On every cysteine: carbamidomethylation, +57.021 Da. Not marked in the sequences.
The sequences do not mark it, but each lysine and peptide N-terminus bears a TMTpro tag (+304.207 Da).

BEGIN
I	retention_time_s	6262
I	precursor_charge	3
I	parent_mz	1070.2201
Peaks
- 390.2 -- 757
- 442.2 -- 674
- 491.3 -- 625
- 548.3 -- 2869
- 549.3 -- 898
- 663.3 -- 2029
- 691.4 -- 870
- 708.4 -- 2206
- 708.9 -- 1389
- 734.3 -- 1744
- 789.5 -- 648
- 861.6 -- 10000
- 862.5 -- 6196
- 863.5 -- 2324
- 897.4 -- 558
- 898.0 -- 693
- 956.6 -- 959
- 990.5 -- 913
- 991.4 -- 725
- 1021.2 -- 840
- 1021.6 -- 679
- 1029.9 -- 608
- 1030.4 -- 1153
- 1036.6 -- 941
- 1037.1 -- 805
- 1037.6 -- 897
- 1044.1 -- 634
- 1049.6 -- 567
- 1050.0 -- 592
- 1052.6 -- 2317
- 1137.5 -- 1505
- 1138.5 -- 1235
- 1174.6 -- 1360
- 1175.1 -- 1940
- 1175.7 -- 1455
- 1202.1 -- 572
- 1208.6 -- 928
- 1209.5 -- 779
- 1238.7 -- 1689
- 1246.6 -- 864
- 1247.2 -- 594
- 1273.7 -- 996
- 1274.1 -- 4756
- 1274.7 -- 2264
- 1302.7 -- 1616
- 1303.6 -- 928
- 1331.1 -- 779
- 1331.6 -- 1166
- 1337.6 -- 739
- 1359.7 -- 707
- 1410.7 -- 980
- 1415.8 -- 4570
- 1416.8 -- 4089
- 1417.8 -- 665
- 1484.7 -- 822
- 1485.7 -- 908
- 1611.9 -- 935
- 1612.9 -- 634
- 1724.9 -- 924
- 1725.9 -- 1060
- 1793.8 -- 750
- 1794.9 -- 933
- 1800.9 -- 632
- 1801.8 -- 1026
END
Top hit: DTGIGIPSEQLPVIFEAFQQADGTTNR (0.99)
Formula: C135[13C]7H223N35[15N]2O47 | Monoisotopic mass: 3207.6373 Da | Explained intensity: 71% | Taxon: Streptomyces formicae
Matched peaks: y3 = 390.2, y4 = 491.3, y5 = 548.3, y5 iso1 = 549.3, y6 = 663.3, b4 = 691.4, b11++ = 708.4, y7 = 734.3, b6 = 861.6, b6 iso1 = 862.5, y16++ = 897.4, y9 = 990.5, y9 iso1 = 991.4, b17++ = 1036.6, y10 = 1137.5, y10 iso1 = 1138.5, y21++ = 1175.1, y11 = 1208.6, y11 iso1 = 1209.5, b21++ = 1274.1, a10 = 1274.7, b10 = 1302.7, b10 iso1 = 1303.6, b22++ = 1331.6, y12 = 1337.6, b23++ = 1359.7, b11 = 1415.8, b11 iso1 = 1416.8, y13 = 1484.7, y13 iso1 = 1485.7, b13 = 1611.9, b13 iso1 = 1612.9, b14 = 1724.9, b14 iso1 = 1725.9, y16 = 1793.8, y16 iso1 = 1794.9

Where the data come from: Sample from Streptomyces formicae. The digestion used trypsin. Spectra were recorded on Orbitrap Eclipse using CID fragmentation. Expect fragment mass errors of up to 0.5 m/z.